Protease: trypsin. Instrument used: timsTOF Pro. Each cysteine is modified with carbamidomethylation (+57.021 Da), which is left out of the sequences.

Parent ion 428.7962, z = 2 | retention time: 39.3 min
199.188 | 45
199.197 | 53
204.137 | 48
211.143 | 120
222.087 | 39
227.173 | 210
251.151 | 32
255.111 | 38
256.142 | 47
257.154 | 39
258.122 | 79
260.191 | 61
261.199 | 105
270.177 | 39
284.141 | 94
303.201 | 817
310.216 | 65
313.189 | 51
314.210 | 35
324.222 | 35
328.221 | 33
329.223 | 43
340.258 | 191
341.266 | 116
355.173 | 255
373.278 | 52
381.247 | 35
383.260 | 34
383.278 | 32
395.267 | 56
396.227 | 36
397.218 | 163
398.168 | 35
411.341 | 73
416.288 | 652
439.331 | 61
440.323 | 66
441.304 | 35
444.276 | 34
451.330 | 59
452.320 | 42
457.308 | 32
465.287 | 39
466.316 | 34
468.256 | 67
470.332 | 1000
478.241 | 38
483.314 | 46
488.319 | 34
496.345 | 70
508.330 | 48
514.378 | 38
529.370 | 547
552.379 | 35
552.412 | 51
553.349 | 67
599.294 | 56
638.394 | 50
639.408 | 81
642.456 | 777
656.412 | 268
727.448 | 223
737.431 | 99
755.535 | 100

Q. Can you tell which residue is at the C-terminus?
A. The residue is lysine (K).

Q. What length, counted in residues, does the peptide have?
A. 8 amino acid residues.

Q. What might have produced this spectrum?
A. TLLILVGK
P(correct): 99%

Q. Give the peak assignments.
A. {"y3": 303.201, "y6": 642.456, "y4": 416.288, "y5": 529.370, "LLI internal": 340.258, "y7": 755.535, "b3-H2O": 310.216, "y2": 204.137, "b4": 441.304, "b3": 328.221}

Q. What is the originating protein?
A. Outer membrane protein oprM (CCNA_03299, A0A0H3CB93), residues 268 to 275.

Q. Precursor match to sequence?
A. Against the calculated m/z of 428.7969, the error is -1.7 ppm.

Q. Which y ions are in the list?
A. y2, y3, y4, y5, y6 and y7.

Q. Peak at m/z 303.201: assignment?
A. The peak at m/z 303.201 is assigned to y3, which represents the last 3 residues (VGK), charge 1+.